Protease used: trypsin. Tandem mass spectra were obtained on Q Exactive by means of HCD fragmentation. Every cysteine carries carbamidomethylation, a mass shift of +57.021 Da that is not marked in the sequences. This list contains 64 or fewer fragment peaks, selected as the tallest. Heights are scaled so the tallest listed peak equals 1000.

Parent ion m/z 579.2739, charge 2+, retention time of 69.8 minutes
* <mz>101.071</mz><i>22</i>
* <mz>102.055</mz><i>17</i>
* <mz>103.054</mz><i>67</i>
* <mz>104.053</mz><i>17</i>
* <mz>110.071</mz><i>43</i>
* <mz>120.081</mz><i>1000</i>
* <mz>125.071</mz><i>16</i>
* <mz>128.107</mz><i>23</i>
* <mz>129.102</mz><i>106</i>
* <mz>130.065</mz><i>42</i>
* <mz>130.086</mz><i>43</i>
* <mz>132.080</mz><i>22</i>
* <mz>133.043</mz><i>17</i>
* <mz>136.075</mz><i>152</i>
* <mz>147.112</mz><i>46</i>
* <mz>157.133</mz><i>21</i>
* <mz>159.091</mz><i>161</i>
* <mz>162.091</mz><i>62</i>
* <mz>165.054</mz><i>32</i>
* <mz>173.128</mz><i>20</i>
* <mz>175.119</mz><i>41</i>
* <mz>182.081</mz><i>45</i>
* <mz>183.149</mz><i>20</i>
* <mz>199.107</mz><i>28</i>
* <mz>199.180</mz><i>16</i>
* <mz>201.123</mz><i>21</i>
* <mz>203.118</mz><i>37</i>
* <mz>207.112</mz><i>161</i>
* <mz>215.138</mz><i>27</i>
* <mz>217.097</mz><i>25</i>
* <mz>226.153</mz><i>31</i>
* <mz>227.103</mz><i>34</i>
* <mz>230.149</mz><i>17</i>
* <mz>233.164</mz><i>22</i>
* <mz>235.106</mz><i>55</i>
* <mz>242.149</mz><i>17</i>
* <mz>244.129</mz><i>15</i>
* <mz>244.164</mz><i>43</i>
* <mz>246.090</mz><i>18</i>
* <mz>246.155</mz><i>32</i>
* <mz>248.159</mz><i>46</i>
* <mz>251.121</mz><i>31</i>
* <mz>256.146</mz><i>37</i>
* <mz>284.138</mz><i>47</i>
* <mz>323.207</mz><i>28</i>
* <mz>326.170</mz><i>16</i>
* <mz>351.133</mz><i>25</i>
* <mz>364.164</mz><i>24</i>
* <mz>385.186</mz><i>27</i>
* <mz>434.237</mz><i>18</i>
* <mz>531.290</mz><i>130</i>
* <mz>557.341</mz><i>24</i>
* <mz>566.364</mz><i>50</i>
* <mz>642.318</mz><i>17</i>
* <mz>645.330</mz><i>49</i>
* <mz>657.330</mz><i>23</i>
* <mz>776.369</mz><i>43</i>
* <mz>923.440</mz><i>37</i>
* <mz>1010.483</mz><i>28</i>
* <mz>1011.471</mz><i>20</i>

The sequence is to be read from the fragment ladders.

With m/z 579.2739 and charge 2+, the precursor has a neutral mass of 1156.533 Da.

y ladder (C-terminus first), start = water + proton (19.018):
y1 147.112: +128.094 = K
y2 248.159: +101.047 = T
y3 434.237: +186.078 = W
y4 531.290: +97.053 = P
y5 645.330: +114.040 = N
y6 776.369: +131.039 = M
y7 923.440: +147.071 = F
Interval from the last y ion to the full peptide (MH+): 234.10 = a gap, perhaps A + Y, or F + S, or H + P

Partial sequence: (234.10 Da)FMNPWTK.

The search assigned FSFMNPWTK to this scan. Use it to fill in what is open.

234.10 = FS (calculated 234.100)
Calculated mass 1156.538 Da; observed 1156.533 Da.

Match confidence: firm, 99%
Peak annotations: 104.05: Imm-M | 120.08: Imm-F | 129.10: y1-H2O | 130.09: y1-NH3 | 147.11: y1 | 159.09: Imm-W | 207.11: a2 | 217.10: b2-H2O | 230.15: y2-H2O | 235.11: b2 | 246.09: MN internal | 248.16: y2 | 284.14: PW internal | 364.16: b3-H2O | 385.19: PWT internal | 434.24: y3 | 531.29: y4 | 645.33: y5 | 776.37: y6 | 923.44: y7